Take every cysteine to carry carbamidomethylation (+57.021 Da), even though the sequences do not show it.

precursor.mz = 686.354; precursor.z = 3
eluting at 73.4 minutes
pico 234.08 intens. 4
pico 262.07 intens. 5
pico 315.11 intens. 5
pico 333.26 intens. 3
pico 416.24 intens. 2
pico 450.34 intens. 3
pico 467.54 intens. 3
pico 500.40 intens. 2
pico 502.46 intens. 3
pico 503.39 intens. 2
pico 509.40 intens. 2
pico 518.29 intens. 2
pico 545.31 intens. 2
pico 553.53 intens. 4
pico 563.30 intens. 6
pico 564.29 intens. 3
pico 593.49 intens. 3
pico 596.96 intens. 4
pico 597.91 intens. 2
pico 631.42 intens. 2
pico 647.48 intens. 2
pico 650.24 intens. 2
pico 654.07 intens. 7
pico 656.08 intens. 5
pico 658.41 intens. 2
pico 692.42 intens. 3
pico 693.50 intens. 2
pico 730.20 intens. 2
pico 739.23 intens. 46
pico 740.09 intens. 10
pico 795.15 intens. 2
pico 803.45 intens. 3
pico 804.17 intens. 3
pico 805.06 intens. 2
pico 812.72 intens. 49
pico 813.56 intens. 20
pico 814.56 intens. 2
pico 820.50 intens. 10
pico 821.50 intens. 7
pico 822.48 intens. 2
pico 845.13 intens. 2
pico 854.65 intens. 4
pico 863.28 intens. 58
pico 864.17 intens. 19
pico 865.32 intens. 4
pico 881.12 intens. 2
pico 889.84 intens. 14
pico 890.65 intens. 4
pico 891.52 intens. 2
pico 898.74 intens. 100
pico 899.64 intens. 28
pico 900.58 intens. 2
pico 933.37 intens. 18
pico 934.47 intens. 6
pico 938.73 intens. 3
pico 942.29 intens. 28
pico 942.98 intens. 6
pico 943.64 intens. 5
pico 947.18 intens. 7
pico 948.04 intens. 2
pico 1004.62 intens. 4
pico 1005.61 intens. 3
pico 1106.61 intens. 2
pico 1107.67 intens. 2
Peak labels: [(563.30, "y5"), (942.29, "b18++"), (545.31, "y5-H2O"), (739.23, "b14-H2O++"), (234.08, "a2"), (898.74, "y17++ or b17++"), (933.37, "b18-H2O++ or b18-NH3++")]
Top hit: TCIGVTTVLSM[Oxidation]TTLMIGSR [30%]; alternatively TCIGVTTVLSMTTLM[Oxidation]IGSR [5%]
Observed mass: 2056.040 Da

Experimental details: organism=Gallus gallus. Protease for the digest: trypsin. The peptides were measured on LTQ Orbitrap Velos. Fragment m/z values are accurate only to about 0.5.